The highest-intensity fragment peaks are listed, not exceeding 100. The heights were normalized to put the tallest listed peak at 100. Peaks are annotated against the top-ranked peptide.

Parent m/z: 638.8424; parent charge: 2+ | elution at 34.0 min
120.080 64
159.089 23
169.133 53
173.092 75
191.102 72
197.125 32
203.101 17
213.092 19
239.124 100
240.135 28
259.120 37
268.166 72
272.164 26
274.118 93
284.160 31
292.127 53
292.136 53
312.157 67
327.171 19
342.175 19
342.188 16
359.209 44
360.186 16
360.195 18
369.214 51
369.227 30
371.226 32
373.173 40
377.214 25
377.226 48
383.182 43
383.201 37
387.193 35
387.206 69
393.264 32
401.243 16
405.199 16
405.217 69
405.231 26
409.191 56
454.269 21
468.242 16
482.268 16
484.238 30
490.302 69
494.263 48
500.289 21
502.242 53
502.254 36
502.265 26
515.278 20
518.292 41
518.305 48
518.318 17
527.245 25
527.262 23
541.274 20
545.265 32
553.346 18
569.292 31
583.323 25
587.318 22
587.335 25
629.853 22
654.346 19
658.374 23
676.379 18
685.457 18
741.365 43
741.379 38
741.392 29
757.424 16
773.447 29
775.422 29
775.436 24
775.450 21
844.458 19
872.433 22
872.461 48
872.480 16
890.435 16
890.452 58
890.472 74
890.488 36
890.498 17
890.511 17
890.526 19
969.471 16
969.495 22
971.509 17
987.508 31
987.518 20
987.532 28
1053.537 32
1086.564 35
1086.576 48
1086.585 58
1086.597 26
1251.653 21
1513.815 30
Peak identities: 120.080 Imm-F; 173.092 y2-H2O; 191.102 y2; 268.166 int. PVA; 272.164 y3-H2O; 274.118 b3-H2O; 292.127 b3; 312.157 int. VDP; 369.214 y4-H2O; 371.226 int. GSLI; 373.173 int. SAVD; 377.214 a4; 387.206 b4-H2O; 401.243 int. SLIS; 405.217 b4; 484.238 y5-H2O; 490.302 a5; 500.289 b5-H2O; 502.254 y5; 518.292 b5; 583.323 y6-H2O; 587.318 b6-H2O; 629.853 parent-H2O++; 654.346 y7-H2O; 658.374 b7-H2O; 676.379 b7; 741.379 y8-H2O; 757.424 b8-H2O; 775.436 b8; 872.461 b9-H2O; 872.480 y9; 890.452 b9; 969.495 b10-H2O; 987.518 b10; 1086.585 b11
Likeliest peptide: FGSLISAVDPVAT [99%]
Modified residues: none
Formula: C58H93N13O19
Explained intensity: 43%
Bond coverage: 8 of 12
Protein: Sodium/hydrogen exchanger 8 (SLC9A8, Q9Y2E8)
Protein positions: 193-205
Observed mass: 1275.670 Da

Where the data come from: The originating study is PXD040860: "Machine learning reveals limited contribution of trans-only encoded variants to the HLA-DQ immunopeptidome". This one is from Homo sapiens. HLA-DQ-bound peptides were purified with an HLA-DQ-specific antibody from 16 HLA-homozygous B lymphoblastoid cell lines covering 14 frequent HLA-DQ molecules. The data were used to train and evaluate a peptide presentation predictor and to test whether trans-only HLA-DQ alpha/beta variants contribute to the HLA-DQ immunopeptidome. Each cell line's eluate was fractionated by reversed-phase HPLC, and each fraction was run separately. Sample conditions: run type: fraction series; strain: IHW09060; material: HLA-homozygous B lymphoblastoid cells; medium: RPMI with 15% fetal bovine serum and sodium pyruvate; extract: HLA-DQ-bound peptides (SPVL3 antibody affinity eluate); fraction: RP-HPLC fraction 24. Was there a digestion step? No, the peptides were measured without protease treatment. Spectra from TripleTOF 5600.